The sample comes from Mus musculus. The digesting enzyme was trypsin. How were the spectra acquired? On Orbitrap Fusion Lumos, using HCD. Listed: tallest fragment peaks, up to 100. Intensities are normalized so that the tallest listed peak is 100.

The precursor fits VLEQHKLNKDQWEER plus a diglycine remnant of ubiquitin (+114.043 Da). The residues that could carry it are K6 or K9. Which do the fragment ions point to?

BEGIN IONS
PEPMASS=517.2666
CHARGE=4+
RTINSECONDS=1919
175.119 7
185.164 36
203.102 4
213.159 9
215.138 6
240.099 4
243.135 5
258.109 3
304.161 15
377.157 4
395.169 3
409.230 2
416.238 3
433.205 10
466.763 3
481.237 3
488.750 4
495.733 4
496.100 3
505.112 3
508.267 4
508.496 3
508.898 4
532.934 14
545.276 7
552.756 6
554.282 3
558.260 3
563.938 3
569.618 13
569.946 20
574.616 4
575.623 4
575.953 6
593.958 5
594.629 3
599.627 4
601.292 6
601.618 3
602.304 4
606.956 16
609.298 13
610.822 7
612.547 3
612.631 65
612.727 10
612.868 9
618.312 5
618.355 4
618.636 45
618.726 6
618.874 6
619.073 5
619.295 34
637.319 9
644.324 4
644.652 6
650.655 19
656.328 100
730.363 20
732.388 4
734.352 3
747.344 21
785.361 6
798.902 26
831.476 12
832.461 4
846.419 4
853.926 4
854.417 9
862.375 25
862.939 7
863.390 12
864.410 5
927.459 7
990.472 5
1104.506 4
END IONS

VLEQHK(+114.04)LNKDQWEER, modified at K6. y7++ at 495.733, y9++ at 609.298 and y7 at 990.472 will fit K6 but will not fit K9.

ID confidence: 99%
Assignments:
| m/z | ion |
|---|---|
| 175.12 | y1 |
| 185.16 | a2 |
| 213.16 | b2 |
| 215.14 | int LE-CO |
| 240.10 | int EQ-H2O |
| 243.14 | int LE |
| 258.11 | int EQ |
| 304.16 | y2 |
| 377.16 | int EQH-H2O |
| 395.17 | int EQH |
| 433.21 | y3 |
| 495.73 | y7++ |
| 532.93 | y11+++ |
| 545.28 | b12+++ |
| 552.76 | y8++ |
| 575.62 | y12+++ |
| 575.95 | y12+++ M+1 |
| 609.30 | y9++ |
| 618.64 | y13+++ |
| 656.33 | y14+++ |
| 730.36 | y10++ |
| 747.34 | y5 |
| 798.90 | y11++ |
| 853.93 | y12-H2O++ |
| 854.42 | y12-NH3++ |
| 862.38 | y6 |
| 862.94 | y12++ |
| 927.46 | y13++ |
| 990.47 | y7 |
| 1104.51 | y8 |